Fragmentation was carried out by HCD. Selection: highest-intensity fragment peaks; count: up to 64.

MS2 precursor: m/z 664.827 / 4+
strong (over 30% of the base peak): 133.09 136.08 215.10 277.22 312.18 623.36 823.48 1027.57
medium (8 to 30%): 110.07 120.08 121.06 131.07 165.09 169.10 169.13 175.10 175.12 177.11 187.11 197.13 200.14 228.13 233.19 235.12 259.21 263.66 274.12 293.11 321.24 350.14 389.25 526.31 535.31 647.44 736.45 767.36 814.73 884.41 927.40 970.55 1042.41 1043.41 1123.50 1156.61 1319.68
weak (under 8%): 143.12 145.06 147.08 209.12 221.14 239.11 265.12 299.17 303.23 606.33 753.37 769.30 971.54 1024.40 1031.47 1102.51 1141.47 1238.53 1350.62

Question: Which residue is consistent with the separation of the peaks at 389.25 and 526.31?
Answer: Observed 137.06, residue mass 137.06, matched to histidine (H).

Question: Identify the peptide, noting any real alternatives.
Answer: VDSGDGVTHIC(+57.02)PVYEGFSLPHLTR
Confidence: secure

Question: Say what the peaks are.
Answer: 110.07 is H immonium, 120.08 is F immonium, 136.08 is Y immonium, 145.06 is SG internal, 169.13 is PV-CO internal, 175.12 is y1, 187.11 is a2, 197.13 is PV internal, 215.10 is b2, 235.12 is PH internal, 239.11 is TH internal, 263.66 is y4 2+, 265.12 is YE-CO internal, 274.12 is IC(+57.02) internal, 293.11 is YE internal, 312.18 is y5 2+, 350.14 is YEG internal, 389.25 is y3, 526.31 is y4, 606.33 is y5-NH3, 623.36 is y5, 736.45 is y6, 814.73 is y22 3+, 823.48 is y7, 970.55 is y8, 1027.57 is y9, 1156.61 is y10, 1319.68 is y11

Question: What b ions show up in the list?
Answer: b2.

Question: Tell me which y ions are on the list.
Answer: y1, y3, y4, y5, y6, y7, y8, y9, y10, y11 and y22.

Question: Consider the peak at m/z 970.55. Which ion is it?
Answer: The annotation at m/z 970.55 is y8, which stands for the last 8 residues (FSLPHLTR), charge 1+.

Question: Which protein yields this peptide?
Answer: Actin-related protein 2 (ACTR2, P61160), residues 157 to 180.